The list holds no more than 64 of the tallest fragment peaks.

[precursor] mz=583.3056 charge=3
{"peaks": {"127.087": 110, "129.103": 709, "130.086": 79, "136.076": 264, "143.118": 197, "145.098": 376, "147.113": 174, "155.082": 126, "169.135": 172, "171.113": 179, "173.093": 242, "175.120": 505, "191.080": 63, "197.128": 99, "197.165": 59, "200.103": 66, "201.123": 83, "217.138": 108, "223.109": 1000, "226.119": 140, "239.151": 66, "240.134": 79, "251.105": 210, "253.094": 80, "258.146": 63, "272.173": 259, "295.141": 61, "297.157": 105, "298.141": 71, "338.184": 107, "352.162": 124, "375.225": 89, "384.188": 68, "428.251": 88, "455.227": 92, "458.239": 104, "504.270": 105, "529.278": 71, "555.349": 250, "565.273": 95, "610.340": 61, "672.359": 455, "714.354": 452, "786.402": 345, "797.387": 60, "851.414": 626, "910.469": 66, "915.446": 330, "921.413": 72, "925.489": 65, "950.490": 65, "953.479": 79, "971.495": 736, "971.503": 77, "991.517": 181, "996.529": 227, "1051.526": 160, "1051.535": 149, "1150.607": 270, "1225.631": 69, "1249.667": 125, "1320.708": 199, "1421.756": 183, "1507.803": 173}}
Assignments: 175.120 is y1 | 529.278 is y5 | 714.354 is y8 | 851.414 is y9 | 950.490 is y10 | 1051.526 is y11 | 1150.607 is y12 | 1249.667 is y13 | 1320.708 is y14 | 1421.756 is y15 | 173.093 is b2 | 155.082 is b2-18 | 145.098 is a2 | 226.119 is int(AGP) | 240.134 is int(APA) | 297.157 is int(GAPA) | 338.184 is int(TVH)
Best match: TAGPTAVVTVHGGAPAADR (0.99)
PTMs: none
Molecular formula: C74H122N24O25
Theoretical neutral mass: 1746.9013 Da
Precursor mass error: -3.6 ppm
Bond coverage: 11 of 18
Protein match: GlcNAc-PI de-N-acetylase (SRIMR7_17915, A0ABY3Z198)
Protein positions: 21-39
Species: Streptomyces rimosus
Observed mass: 1746.895 Da
Stretches of unproven order: T1-A2, G3-P4, G12-A14, P15-D18

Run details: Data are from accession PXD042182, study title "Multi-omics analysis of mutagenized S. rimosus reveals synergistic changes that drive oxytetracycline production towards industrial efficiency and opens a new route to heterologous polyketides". Species: Streptomyces rimosus subsp. rimosus. The sample: material: cells. Proteolysis: trypsin. The spectra were recorded on Q Exactive HF. The software merged each recognised isotope cluster into one peak at charge 1.